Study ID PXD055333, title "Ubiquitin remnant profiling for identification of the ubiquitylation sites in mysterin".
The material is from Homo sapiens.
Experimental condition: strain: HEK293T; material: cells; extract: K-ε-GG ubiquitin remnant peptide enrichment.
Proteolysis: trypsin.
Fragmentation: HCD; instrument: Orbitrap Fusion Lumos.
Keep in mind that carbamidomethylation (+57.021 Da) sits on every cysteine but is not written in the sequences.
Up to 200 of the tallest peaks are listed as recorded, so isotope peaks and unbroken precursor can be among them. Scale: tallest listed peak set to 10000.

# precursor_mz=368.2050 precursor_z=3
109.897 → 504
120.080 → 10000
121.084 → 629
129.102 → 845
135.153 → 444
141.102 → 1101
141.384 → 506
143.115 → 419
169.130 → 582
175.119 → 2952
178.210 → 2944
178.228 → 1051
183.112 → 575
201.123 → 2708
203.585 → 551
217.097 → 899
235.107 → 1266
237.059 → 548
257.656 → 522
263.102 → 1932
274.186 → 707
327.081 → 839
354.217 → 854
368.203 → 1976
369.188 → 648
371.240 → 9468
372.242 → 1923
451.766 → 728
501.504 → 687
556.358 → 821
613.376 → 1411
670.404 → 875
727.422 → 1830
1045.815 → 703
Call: FDLNK[GG]PVR (confident, 99%)
Modified residues: a diglycine remnant of ubiquitin on K5
Formula: C49H79N15O14
Monoisotopic mass: 1101.5931 Da
Mass error: +0.1 ppm
Matched intensity: 64%
Cleavages seen: 6 of 7
Source protein: Rabankyrin-5 (ANKFY1, Q9P2R3)
Residues: 1147-1154
Order not fixed by the main ion series: F1-D2
Fragment matches: y1 at 175.12, y2 at 274.19, y3 at 371.24, y4 at 613.38, y5 at 727.42, b2 at 263.10, y3-NH3 at 354.22, a2 at 235.11, precursor+++ at 368.20, imm(F) at 120.08, imm(F) M+1 at 121.08, y3 M+1 at 372.24